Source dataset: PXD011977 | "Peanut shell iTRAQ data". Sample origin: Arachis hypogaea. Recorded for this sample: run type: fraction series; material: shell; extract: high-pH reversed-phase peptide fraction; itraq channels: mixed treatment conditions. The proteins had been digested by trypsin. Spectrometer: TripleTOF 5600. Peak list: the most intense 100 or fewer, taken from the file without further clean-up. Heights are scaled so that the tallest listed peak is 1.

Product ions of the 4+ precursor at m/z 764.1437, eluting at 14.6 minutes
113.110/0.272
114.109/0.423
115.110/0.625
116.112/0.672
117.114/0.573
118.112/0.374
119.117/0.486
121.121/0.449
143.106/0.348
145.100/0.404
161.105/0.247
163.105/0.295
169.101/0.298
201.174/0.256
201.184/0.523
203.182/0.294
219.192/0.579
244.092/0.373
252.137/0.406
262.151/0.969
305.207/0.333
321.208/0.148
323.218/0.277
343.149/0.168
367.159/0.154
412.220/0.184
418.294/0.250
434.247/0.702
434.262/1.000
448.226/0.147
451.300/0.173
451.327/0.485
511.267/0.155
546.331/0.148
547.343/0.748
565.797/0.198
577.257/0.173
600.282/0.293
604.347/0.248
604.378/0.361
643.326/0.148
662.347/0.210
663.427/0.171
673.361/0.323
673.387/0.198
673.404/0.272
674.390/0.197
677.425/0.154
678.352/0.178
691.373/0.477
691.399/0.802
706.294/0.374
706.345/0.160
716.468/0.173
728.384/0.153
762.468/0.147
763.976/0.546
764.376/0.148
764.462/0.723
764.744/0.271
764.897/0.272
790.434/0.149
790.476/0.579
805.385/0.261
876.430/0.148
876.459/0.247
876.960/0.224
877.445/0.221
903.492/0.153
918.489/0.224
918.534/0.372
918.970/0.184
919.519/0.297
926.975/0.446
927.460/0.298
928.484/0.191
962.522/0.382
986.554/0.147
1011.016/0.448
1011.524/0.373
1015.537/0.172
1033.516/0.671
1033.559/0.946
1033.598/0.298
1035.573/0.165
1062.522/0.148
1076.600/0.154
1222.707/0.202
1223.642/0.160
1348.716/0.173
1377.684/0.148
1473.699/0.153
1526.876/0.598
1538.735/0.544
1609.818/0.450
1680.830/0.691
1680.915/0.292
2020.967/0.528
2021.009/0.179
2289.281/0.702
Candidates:
  [iTRAQ8plex]-EIGSVQDPATAAASQANK[iTRAQ8plex]EEADSR, high, 99%
Theoretical neutral mass: 3052.5523 Da; Precursor error: -2.1 ppm; Bond coverage: 15 of 23; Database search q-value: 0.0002; Residues whose order the peaks leave open: G3-S4, P8-A9, A13-Q15, A16-K18, A21-D22, S23-R24
Identified fragments: 113.110 -> reporter ion; 114.109 -> reporter ion; 115.110 -> reporter ion; 116.112 -> reporter ion; 117.114 -> reporter ion; 118.112 -> reporter ion; 119.117 -> reporter ion; 121.121 -> reporter ion; 262.151 -> y(2); 412.220 -> int PATAA; 434.262 -> b(1); 448.226 -> y(4); 547.343 -> b(2); 577.257 -> y(5); 662.347 -> y(9)(2+); 673.387 -> b(4)-H2O; 691.399 -> b(4); 706.294 -> y(6); 762.468 -> a(5); 790.476 -> b(5); 876.459 -> y(14)(2+); 876.960 -> y(14)(2+) isotope; 918.534 -> b(6); 926.975 -> y(15)(2+); 1011.016 -> y(17)(2+); 1011.524 -> y(17)(2+) isotope; 1015.537 -> b(7)-H2O; 1033.559 -> b(7); 1609.818 -> y(12); 1680.830 -> y(13); 2021.009 -> y(17)